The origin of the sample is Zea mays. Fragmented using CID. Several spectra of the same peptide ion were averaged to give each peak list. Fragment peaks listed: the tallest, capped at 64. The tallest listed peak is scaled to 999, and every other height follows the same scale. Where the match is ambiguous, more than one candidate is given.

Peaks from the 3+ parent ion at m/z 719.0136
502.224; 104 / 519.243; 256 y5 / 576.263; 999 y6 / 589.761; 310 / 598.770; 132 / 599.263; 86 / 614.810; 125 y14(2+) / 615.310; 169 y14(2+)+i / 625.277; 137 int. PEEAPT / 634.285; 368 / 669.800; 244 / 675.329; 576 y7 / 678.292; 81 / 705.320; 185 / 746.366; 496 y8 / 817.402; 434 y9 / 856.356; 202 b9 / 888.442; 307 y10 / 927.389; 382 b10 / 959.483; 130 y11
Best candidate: PSSSAAPEEAPTAAAAAVGGEASR
ID confidence: 0.90
Calculated mass: 2154.0189 Da